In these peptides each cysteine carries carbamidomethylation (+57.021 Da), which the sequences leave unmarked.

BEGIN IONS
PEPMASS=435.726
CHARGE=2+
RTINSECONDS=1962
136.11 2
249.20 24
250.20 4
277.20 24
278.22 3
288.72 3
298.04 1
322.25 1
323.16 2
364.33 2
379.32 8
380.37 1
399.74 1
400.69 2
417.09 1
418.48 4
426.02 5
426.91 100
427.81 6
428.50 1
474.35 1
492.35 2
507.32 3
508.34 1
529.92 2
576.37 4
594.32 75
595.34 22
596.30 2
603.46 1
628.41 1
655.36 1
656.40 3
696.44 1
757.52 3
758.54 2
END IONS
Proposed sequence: LYSQGFR, probability 99%
PTMs: none; Calculated monoisotopic mass: 869.4396 Da; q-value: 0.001; Source protein: Cytoplasmic dynein 1 heavy chain 1 (Dync1h1, Q9JHU4); Residues: 2052-2058
Assignments: [(426.91, "p-H2O^2"), (594.32, "y5"), (249.20, "a2"), (277.20, "b2"), (595.34, "y5 isotope"), (379.32, "y3"), (576.37, "y5-H2O"), (507.32, "y4"), (757.52, "y6"), (288.72, "y5-H2O^2"), (136.11, "Imm-Y"), (364.33, "b3"), (492.35, "b4"), (758.54, "y6 isotope"), (696.44, "b6"), (380.37, "y3 isotope"), (508.34, "y4 isotope"), (322.25, "y2")]

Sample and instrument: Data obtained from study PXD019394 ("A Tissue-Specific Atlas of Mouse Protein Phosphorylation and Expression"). The biological source of the sample is Mus musculus. Conditions of this sample: run type: fraction series; material: brain; extract: whole proteome, in-gel tryptic digest; fraction: 1. The peptides come from proteins digested with trypsin. Measured on LTQ Orbitrap (CID). The fragment scans are low resolution (about ±0.5 m/z).